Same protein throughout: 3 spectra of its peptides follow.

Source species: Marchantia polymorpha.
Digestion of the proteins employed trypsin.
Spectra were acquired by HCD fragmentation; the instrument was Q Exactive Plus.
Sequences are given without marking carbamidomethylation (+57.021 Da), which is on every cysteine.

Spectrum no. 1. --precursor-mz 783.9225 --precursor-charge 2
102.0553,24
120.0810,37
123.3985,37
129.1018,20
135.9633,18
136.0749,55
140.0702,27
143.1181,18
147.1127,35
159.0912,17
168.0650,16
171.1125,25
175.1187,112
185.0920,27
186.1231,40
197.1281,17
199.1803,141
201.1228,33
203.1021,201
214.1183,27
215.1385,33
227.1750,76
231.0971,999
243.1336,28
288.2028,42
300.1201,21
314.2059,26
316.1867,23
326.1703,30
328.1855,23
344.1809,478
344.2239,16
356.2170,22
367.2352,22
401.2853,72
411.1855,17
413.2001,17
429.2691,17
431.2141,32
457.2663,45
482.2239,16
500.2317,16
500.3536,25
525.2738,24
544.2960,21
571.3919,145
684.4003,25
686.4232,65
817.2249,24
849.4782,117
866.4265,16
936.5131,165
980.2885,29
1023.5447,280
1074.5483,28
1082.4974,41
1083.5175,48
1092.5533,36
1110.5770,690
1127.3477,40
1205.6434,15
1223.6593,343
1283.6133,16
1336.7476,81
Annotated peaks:
175.12 → y1
288.20 → y2
401.29 → y3
500.35 → y4
571.39 → y5
686.42 → y6
849.48 → y7
936.51 → y8
1023.54 → y9
1110.58 → y10
1223.66 → y11
1336.75 → y12
231.10 → b2
344.18 → b3
457.27 → b4
544.30 → b5
1205.64 → y11-H2O
326.17 → b3-H2O
203.10 → a2
316.19 → a3
429.27 → a4
143.12 → int. AV-CO
171.11 → int. AV
199.18 → int. II-CO
201.12 → int. IS
215.14 → int. EI-CO
227.18 → int. II
243.13 → int. EI
314.21 → int. IIS
356.22 → int. EII
102.06 → imm(E)
136.07 → imm(Y)
Peptide call: TEIISSSYDAVIIR
Certainty: secure, 99%
Alternatives: none in contention

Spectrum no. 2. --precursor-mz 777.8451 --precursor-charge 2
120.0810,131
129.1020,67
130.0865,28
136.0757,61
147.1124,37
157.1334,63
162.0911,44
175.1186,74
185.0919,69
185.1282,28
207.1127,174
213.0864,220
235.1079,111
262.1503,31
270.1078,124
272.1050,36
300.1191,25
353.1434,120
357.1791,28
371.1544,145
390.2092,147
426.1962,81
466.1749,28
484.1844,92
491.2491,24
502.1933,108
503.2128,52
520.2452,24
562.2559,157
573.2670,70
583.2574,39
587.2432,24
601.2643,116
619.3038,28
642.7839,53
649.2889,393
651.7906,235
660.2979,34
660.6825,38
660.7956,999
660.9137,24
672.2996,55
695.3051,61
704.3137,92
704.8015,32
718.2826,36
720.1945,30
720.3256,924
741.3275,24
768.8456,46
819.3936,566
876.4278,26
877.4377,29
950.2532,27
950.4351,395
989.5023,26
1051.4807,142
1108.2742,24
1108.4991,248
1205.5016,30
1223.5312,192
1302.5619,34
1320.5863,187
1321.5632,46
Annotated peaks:
175.12 → y1
262.15 → y2
390.21 → y3
562.26 → y5
649.29 → y6
720.33 → y7
819.39 → y8
950.44 → y9
1051.48 → y10
1108.50 → y11
1223.53 → y12
1320.59 → y13
660.80 → y13++
704.31 → y14++
235.11 → b2
1302.56 → y13-H2O
651.79 → y13-H2O++
695.31 → y14-H2O++
587.24 → b6-H2O
718.28 → b7-H2O
207.11 → a2
768.85 → precursor-H2O++
185.09 → int. SP
213.09 → int. PD
270.11 → int. PDG
300.12 → int. SPD
371.15 → int. PDGT
502.19 → int. PDGTM
601.26 → int. PDGTMV
120.08 → imm(F)
Peptide call: FSPDGTMVASGDQSR
Certainty: secure, 99%
Alternatives: none in contention

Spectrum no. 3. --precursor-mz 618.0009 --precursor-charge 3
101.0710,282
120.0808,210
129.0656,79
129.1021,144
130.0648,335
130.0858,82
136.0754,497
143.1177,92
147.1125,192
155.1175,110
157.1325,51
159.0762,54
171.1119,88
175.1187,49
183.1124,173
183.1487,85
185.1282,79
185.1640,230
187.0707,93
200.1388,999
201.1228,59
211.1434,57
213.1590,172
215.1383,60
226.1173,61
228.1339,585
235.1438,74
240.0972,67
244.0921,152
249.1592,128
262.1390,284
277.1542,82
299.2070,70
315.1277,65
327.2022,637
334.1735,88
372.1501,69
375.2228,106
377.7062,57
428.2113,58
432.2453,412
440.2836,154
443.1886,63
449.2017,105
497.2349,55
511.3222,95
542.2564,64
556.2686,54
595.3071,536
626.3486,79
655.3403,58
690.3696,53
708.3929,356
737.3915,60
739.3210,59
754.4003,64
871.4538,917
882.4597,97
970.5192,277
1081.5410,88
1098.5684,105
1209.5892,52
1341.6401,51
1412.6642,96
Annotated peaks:
147.11 → y1
262.14 → y2
375.22 → y3
432.25 → y4
595.31 → y5
708.39 → y6
871.45 → y7
970.52 → y8
228.13 → b2
327.20 → b3
440.28 → b4
511.32 → b5
626.35 → b6
754.40 → b7
882.46 → b8
129.10 → y1-H2O
130.09 → y1-NH3
200.14 → a2
299.21 → a3
143.12 → int. GL-CO
157.13 → int. IA-CO
159.08 → int. AD-CO
171.11 → int. GL
185.13 → int. IA
185.16 → int. LV-CO
187.07 → int. AD
213.16 → int. LV
244.09 → int. DQ
249.16 → int. YL-CO
277.15 → int. YL
315.13 → int. ADQ
334.17 → int. LYG
372.15 → int. DQQ
428.21 → int. IADQ
443.19 → int. ADQQ
449.20 → int. YGLD
497.23 → int. YLYG
101.07 → imm(Q)
136.08 → imm(Y)
Peptide call: NLVIADQQVYLYGLDK
Certainty: secure, 99%
Alternatives: none in contention

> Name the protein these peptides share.
Anaphase-promoting complex subunit 4 WD40 domain-containing protein (AXG93_4448s1090, A0A176VCS9).

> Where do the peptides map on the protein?
TEIISSSYDAVIIR (373-386), NLVIADQQVYLYGLDK (408-423), FSPDGTMVASGDQSR (536-550).

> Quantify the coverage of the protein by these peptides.
The covered part amounts to 45 of 645 residues (7%).